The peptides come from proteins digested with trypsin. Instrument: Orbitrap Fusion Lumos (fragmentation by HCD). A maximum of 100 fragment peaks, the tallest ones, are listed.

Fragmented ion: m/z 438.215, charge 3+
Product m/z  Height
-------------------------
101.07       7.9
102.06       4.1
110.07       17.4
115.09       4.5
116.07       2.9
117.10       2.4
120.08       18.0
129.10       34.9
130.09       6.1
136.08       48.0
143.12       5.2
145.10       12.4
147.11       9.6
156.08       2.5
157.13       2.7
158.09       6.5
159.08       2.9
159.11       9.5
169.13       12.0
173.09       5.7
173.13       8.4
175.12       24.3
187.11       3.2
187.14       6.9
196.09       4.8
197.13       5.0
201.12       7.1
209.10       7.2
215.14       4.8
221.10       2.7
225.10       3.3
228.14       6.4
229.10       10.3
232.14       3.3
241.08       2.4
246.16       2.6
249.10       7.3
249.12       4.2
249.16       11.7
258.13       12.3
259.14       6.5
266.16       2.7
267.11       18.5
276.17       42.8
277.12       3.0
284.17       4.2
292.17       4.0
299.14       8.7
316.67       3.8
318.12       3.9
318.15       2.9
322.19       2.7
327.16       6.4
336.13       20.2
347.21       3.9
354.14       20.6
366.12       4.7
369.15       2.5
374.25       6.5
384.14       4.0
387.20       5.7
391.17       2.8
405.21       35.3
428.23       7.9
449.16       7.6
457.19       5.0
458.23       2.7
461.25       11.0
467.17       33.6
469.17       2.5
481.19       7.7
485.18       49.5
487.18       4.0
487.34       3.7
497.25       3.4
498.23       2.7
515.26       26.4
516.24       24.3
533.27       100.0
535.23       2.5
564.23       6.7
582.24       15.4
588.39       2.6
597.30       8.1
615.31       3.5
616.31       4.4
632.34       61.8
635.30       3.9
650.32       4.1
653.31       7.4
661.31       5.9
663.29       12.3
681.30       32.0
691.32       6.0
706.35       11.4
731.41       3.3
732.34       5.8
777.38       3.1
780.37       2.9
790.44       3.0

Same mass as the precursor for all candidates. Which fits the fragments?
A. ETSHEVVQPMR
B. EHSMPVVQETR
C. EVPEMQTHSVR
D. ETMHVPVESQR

B

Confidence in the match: 99%
Assigned peaks: 101.07 -> imm(Q) | 102.06 -> a1 | 110.07 -> imm(H) | 158.09 -> y1-NH3 | 169.13 -> internal PV-CO | 175.12 -> y1 | 197.13 -> internal PV | 225.10 -> internal HS | 228.14 -> internal VQ | 249.10 -> b2-H2O | 258.13 -> y4-H2O^2 | 259.14 -> y2-NH3 | 267.11 -> b2 | 276.17 -> y2 | 316.67 -> y5^2 | 336.13 -> b3-H2O | 354.14 -> b3 | 387.20 -> y3-H2O | 405.21 -> y3 | 457.19 -> a4 | 467.17 -> b4-H2O | 485.18 -> b4 | 515.26 -> y4-H2O | 516.24 -> y4-NH3 | 533.27 -> y4 | 564.23 -> b5-H2O | 582.24 -> b5 | 615.31 -> y5-NH3 | 632.34 -> y5 | 653.31 -> a6 | 663.29 -> b6-H2O | 681.30 -> b6 | 731.41 -> y6 | 780.37 -> b7